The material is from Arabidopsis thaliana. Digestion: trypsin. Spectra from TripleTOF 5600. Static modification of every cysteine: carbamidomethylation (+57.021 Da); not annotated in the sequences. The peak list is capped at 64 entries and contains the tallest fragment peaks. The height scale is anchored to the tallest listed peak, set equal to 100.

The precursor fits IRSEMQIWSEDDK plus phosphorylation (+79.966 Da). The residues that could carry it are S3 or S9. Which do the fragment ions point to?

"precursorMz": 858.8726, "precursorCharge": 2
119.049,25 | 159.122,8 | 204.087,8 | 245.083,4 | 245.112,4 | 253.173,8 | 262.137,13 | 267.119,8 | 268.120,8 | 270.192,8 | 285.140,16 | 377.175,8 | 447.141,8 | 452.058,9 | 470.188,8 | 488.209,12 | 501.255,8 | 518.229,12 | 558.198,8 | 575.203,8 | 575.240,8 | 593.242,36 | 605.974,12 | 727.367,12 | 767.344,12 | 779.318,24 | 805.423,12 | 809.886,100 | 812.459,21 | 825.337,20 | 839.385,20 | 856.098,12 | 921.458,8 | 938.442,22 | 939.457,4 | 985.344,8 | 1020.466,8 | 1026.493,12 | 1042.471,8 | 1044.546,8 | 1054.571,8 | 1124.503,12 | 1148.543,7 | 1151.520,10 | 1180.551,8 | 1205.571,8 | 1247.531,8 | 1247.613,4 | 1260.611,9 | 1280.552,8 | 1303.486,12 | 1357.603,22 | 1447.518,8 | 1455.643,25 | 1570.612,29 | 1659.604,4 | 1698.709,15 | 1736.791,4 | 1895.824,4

The ion evidence from y5 at 593.242, y6 at 779.318 and b6 at 825.337 matches a modified S3 and not a modification on S9. Assigned site S3: IRS(+79.97)EMQIWSEDDK.

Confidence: near certain
Interpreted peaks:
m/z 245.112: y2-17
m/z 262.137: y2
m/z 270.192: b2
m/z 575.240: y5-18
m/z 593.242: y5
m/z 727.367: b6-98
m/z 779.318: y6
m/z 809.886: parent-98^2+
m/z 825.337: b6
m/z 1020.466: y8
m/z 1124.503: b8
m/z 1151.520: y9
m/z 1280.552: y10
m/z 1357.603: b11-98
m/z 1447.518: y11
m/z 1570.612: b12